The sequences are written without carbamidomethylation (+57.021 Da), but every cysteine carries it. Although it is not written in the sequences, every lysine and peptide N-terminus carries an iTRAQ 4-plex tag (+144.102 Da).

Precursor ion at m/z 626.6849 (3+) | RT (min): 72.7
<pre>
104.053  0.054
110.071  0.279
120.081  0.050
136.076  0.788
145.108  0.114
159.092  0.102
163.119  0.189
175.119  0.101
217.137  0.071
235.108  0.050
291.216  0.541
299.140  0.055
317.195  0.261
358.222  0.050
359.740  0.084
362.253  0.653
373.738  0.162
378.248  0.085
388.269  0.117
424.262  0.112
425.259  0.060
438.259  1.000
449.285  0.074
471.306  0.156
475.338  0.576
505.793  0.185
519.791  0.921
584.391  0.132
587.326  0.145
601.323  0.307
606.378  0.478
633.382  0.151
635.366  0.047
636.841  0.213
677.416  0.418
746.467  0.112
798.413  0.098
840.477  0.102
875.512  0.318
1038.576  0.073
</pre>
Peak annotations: {"104.05": "Imm-M", "136.08": "Imm-Y", "145.11": "intact tag", "235.11": "internal YA", "291.22": "y1+", "317.20": "b3++", "362.25": "y2+", "373.74": "b4++", "438.26": "b5++", "475.34": "y3+", "519.79": "b6++", "601.32": "b7++", "606.38": "y4+", "633.38": "b3+", "636.84": "b8++", "677.42": "y5+", "746.47": "b4+", "840.48": "y6+", "875.51": "b5+", "1038.58": "b6+"}
Candidate peptides:
#1 KSEIEYYAMLAK [99%]
Calculated monoisotopic mass: 1877.0334 Da
Share of listed intensity explained: 77%
Cleavages seen: 9 of 11
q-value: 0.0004
Protein match: Large ribosomal subunit protein eL30 (RPL30, P62888)
Observed mass: 1877.033 Da

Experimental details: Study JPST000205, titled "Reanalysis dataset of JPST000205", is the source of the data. The biological material was derived from Homo sapiens. Conditions of this sample: strain: HCT116; material: cells; health: colorectal cancer; itraq mix: metastatic clone (116, 117) vs non-metastatic parent clone (114, 115). The digest was prepared with trypsin. These spectra were measured on LTQ Orbitrap Velos.